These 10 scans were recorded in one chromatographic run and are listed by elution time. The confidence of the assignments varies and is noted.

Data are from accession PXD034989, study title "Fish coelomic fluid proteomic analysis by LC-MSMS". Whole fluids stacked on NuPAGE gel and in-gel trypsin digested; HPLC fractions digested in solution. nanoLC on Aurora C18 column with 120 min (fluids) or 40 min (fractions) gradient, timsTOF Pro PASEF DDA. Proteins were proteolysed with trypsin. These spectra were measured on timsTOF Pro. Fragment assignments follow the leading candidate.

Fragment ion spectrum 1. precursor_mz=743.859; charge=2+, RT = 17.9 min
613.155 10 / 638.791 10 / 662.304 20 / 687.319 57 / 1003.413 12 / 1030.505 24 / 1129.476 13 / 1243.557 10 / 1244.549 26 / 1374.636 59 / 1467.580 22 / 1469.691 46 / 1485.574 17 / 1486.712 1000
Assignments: 1030.505: y9, 638.791: y11++ +MD, 687.319: y12++ +P, 1243.557: b11, 662.304: b12-NH3++, 1486.712: precursor
Best hit: LPMDSRPC(+57.02)TGQPK [probable, 90%]
Calculated mass: 1485.7068 Da | Measured neutral mass: 1485.703 Da

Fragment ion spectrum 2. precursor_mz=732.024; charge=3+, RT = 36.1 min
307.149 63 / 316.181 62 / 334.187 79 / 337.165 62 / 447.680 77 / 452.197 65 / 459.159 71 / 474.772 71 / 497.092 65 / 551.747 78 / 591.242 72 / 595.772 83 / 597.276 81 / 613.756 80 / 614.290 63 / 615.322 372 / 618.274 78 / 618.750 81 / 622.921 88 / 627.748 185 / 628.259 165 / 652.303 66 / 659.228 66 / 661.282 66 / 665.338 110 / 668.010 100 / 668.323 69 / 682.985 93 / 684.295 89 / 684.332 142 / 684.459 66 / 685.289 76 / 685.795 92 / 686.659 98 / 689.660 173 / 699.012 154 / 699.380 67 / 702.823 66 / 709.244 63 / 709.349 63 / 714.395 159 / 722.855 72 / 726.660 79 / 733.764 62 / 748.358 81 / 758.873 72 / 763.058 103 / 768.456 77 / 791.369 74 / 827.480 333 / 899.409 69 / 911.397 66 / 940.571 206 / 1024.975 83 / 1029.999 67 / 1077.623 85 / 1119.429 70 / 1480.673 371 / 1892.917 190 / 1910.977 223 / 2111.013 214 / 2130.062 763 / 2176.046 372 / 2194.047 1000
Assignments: 615.322: y5, 714.395: y6 +V, 827.480: y7 +L, 940.571: y8 +I, 1077.623: y9 +H, 627.748: b11++, 684.295: b12++ +I, 1480.673: b13 +L, 1892.917: y17-NH3, 334.187: b3-CH4SO, 618.750: b11-H2O++, 2194.047: precursor
Best hit: HM(+15.99)ISGAC(+57.02)TENHILVPFSHK [probable, 90%]
Calculated mass: 2193.0459 Da | Measured neutral mass: 2193.050 Da

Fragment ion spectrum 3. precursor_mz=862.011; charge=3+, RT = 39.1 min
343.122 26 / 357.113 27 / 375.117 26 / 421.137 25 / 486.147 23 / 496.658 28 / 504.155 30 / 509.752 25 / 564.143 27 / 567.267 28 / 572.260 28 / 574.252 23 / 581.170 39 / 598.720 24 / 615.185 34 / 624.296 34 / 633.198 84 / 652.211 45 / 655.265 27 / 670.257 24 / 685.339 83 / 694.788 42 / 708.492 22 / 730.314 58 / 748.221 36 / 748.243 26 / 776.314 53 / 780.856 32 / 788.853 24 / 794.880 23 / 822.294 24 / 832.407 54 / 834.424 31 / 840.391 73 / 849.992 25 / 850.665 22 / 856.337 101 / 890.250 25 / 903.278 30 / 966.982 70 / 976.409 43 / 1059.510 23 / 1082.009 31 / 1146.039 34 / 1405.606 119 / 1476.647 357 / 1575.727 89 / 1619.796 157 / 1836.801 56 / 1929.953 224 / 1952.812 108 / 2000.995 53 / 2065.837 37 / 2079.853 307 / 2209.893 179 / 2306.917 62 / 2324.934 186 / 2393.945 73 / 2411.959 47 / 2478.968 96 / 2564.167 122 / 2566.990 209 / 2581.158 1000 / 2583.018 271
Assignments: 572.260: y5, 685.339: y6 +L, 832.407: y7 +F, 1405.606: y12, 1476.647: y13 +A, 1575.727: y14 +V, 1836.801: y16 +C(+57.02)T, 976.409: y17++ +D, 2209.893: y19 +EE, 2324.934: y20 +D, 2411.959: y21 +S, 375.117: b4, 504.155: b5 +E, 633.198: b6 +E, 748.221: b7 +D, 694.788: y12-NH3++, 730.314: y13-NH3++, 2306.917: y20-H2O, 2393.945: y21-H2O, 486.147: b5-H2O, 615.185: b6-H2O, 890.250: b8-H2O, 856.337: precursor-NH3+++
Best hit: DGSDEEDC(+57.02)TVAC(+57.02)NNGQFLC(+57.02)AHGK [confident, 99%]
Calculated mass: 2583.0061 Da | Measured neutral mass: 2583.011 Da
Likely co-fragmented peptide: M(+15.99)SGEC(+57.02)APNVSVSVSTSHTTISGGGSR/3 at m/z 861.06, with 421.137: b4, 581.170: b5, 1059.510: y11, 1619.796: y17, 1929.953: y20, 2000.995: y21

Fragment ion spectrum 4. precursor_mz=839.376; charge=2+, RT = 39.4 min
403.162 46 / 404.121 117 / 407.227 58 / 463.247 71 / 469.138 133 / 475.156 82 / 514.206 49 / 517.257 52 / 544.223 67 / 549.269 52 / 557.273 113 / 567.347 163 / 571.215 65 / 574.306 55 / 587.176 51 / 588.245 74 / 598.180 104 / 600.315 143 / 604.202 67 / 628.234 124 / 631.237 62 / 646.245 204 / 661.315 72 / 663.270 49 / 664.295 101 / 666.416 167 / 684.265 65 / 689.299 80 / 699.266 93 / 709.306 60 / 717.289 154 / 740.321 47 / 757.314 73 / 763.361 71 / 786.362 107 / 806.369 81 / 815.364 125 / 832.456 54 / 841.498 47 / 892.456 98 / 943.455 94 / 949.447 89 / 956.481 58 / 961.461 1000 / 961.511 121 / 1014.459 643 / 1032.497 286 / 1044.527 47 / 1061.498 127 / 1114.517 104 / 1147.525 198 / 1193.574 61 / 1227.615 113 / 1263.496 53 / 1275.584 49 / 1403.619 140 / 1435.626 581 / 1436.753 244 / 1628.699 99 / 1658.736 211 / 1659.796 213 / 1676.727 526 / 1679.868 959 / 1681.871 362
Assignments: 549.269: y4, 664.295: y5 +D, 763.361: y6 +V, 961.461: y8 +PT, 1032.497: y9 +A, 1147.525: y10 +D, 1275.584: y11 +Q, 1435.626: y12 +C(+57.02), 403.162: b3 +IEC(+57.02), 646.245: b5 +QD, 717.289: b6 +A, 1014.459: b9 +PTV, 943.455: y8-H2O, 709.306: y12-H2O++, 628.234: b5-H2O, 699.266: b6-H2O, 404.121: C(+57.02)QD internal, 475.156: C(+57.02)QDA internal
Best hit: IEC(+57.02)QDAPTVDEC(+57.02)IK [confident, 99%]
Calculated mass: 1676.7386 Da | Measured neutral mass: 1676.737 Da

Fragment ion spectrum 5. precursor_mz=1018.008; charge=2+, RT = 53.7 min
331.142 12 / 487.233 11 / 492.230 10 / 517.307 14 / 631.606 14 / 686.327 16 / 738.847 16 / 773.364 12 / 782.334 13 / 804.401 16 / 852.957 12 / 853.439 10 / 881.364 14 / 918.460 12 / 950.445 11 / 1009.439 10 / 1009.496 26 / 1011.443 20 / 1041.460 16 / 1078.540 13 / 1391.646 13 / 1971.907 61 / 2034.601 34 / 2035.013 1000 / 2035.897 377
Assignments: 1078.540: y9, 918.460: y16++, 331.142: b3 +AQM, 686.327: b6 +VQQ, 773.364: b7 +S, 1009.496: precursor-NH3++, 2035.013: precursor
Best hit: AQMVQQSLAPYAEDLKDK [probable, 90%]
Calculated mass: 2034.0092 Da | Measured neutral mass: 2034.001 Da

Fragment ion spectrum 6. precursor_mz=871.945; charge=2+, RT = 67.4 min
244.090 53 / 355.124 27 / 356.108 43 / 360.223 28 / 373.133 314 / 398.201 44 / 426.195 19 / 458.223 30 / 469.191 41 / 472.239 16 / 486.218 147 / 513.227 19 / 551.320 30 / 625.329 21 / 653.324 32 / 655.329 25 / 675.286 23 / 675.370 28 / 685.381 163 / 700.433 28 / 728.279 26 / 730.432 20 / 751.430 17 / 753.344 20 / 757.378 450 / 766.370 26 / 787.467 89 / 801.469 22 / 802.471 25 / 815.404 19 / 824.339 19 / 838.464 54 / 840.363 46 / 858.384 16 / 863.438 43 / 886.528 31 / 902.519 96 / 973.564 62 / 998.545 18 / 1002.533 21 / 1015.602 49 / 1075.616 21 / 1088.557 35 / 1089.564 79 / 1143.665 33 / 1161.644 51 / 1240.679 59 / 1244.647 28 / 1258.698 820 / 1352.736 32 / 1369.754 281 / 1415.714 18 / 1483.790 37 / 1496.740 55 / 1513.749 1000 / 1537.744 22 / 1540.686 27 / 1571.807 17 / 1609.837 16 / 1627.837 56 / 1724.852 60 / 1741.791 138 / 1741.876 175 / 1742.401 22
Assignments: 730.432: y6, 801.469: y7 +A, 902.519: y8 +T, 1015.602: y9 +L, 1143.665: y10 +Q, 1369.754: y12 +PE, 685.381: y12++, 1483.790: y13 +N, 728.279: b7, 1352.736: y12-NH3, 824.339: b8-NH3, 863.438: precursor-NH3++
Best hit: GDSNPEQLTAEELLVK [probable, 90%]
Calculated mass: 1741.8734 Da | Measured neutral mass: 1741.875 Da
Likely co-fragmented peptide: DQELPSTSVSLNLVNK/2 at m/z 872.46, with 360.223: y3, 373.133: b3, 486.218: b4, 700.433: y6, 787.467: y7, 858.384: b8, 886.528: y8, 973.564: y9, 1161.644: y11, 1258.698: y12

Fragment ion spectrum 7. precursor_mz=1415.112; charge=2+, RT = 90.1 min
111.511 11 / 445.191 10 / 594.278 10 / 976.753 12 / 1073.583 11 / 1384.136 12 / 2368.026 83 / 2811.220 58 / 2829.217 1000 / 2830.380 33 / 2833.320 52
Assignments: 2368.026: y19, 2829.217: precursor
Best hit: C(+57.02)TSIPC(+57.02)TISAPEEC(+57.02)LWTDWVM(+15.99)EK [possible, 60%]
Measured neutral mass: 2828.209 Da

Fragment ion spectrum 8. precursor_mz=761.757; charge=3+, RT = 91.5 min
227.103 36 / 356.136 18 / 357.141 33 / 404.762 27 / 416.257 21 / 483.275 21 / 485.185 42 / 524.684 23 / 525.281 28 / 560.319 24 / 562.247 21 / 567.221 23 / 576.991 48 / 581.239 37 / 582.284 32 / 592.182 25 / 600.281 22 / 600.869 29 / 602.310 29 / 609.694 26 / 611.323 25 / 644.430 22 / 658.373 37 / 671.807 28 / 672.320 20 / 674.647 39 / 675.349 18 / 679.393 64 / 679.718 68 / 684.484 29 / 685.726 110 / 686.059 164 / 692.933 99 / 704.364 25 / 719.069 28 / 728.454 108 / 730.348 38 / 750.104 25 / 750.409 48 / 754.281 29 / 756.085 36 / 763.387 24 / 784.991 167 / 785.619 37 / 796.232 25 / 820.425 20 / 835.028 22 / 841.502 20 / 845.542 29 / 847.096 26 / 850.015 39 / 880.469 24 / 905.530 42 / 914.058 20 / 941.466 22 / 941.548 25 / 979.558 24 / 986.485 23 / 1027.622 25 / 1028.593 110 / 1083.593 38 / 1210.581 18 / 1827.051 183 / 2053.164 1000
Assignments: 644.430: y5, 600.869: y10++, 692.933: y12++ +AL, 728.454: y13++ +A, 784.991: y14++ +L, 1827.051: y16 +EE, 2053.164: y18 +PE, 820.425: b15++, 941.548: y8-H2O, 905.530: y16-NH3++, 756.085: precursor-NH3+++, 227.103: PE internal, 485.185: PEEE internal
Best hit: ETPEEELAALKLDLSTVLRR [probable, 90%]
Calculated mass: 2282.2482 Da | Measured neutral mass: 2282.249 Da

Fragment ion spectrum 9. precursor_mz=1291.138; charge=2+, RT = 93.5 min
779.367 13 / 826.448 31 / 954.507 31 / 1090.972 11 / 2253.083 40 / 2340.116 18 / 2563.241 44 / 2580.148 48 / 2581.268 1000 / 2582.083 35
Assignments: 2253.083: y20, 2340.116: y21 +S, 826.448: b8, 954.507: b9 +Q, 2581.268: precursor
Best hit: QISPMGLVQPAAAVVYDYYNPER [possible, 60%]
Measured neutral mass: 2580.261 Da

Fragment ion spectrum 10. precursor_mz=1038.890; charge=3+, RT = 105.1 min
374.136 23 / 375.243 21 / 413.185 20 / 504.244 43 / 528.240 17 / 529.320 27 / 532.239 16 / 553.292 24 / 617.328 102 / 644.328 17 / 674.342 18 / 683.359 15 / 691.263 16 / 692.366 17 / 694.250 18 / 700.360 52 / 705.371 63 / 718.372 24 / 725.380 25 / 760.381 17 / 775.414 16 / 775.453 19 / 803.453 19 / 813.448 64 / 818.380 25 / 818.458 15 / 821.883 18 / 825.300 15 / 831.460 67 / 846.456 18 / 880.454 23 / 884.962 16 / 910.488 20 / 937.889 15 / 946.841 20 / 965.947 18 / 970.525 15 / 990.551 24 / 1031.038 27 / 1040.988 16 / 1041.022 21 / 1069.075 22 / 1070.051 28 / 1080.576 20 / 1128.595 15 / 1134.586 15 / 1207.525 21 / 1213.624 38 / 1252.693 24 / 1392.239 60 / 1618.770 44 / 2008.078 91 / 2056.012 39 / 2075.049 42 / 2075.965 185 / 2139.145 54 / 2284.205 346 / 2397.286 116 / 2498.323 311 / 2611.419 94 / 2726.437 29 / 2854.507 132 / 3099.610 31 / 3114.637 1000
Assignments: 775.414: y7, 846.456: y8 +A, 1213.624: y11 +HMV, 692.366: y13++ +AV, 2008.078: y20, 1069.075: y21++ +E, 2284.205: y22 +F, 2397.286: y23 +I, 2498.323: y24 +T, 2611.419: y25 +I, 2726.437: y26 +D, 1392.239: y27++ +G, 2854.507: y28 +A, 504.244: b5, 617.328: b6 +I, 718.372: b7 +T, 831.460: b8 +I, 683.359: y13-H2O++, 700.360: b7-H2O, 813.448: b8-H2O, 3114.637: precursor
Best hit: FLAGDITIFEAAQALVAAVHMVAADLETVK [probable, 90%]
Calculated mass: 3113.6471 Da | Measured neutral mass: 3113.648 Da